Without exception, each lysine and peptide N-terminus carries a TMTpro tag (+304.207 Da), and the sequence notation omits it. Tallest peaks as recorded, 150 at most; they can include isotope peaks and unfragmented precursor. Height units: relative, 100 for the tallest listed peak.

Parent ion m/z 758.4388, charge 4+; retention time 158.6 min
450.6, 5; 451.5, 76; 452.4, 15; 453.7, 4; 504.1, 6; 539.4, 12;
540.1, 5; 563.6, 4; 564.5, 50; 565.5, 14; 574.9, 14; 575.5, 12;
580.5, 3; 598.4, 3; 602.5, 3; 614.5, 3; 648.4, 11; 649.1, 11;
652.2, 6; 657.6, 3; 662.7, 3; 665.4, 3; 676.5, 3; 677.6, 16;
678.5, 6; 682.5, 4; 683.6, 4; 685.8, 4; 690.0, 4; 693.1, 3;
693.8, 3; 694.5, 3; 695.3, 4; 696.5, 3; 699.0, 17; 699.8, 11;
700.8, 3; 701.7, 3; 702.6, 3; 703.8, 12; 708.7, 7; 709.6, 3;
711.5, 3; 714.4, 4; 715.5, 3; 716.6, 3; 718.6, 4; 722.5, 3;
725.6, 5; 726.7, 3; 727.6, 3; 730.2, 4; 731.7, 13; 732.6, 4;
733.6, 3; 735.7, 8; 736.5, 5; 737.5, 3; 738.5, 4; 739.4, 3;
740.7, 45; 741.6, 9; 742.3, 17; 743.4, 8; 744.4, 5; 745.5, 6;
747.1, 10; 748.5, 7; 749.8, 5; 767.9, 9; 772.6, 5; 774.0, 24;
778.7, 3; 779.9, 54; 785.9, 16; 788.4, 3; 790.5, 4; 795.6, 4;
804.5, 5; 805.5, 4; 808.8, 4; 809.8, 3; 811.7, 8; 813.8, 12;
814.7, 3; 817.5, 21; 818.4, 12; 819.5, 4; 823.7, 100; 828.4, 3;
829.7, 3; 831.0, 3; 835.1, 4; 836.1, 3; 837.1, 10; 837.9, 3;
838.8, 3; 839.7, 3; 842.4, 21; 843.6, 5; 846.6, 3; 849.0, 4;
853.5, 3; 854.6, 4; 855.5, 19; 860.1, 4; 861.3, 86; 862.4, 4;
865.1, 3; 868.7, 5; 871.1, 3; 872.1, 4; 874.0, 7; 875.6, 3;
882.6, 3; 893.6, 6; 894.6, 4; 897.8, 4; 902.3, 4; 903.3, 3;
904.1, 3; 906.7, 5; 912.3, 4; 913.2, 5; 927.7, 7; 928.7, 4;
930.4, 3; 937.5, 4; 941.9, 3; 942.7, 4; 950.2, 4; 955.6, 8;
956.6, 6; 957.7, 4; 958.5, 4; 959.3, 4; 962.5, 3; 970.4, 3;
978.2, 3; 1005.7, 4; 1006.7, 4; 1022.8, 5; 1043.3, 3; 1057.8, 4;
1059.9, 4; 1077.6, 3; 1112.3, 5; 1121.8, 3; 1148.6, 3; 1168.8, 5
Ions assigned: [(451.5, "y1 +K"), (564.5, "y2 +L"), (677.6, "y3 +L"), (703.8, "y10^2"), (767.9, "y11^2 +Q"), (893.6, "b5"), (813.8, "b12^2"), (842.4, "b13^2 +G"), (740.7, "b11-18^2"), (452.4, "y1 iso1"), (565.5, "y2 iso1"), (678.5, "y3 iso1"), (894.6, "b5 iso1")]
Putative peptide: QYSPLLAAFTTQGQSELTLLLK (99%)
Chemical formula: C127[13C]14H230N28[15N]4O40 | Share of listed intensity explained: 23% | Bonds covered: 7 of 21 | Precursor neutral mass: 3029.726 Da | Order not fixed by the main ion series: Q1-L5, L6-T11, Q14-L19

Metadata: Sampled organism(s): Homo sapiens. The sample: strain: HEK293T; material: cultured cells; extract: AHA-labelled newly synthesized proteins, streptavidin enrichment. The digestion used trypsin. For these measurements the instrument was Orbitrap Fusion Lumos and fragmentation was done by CID. Low-resolution MS/MS; allow 0.5 m/z on fragment masses.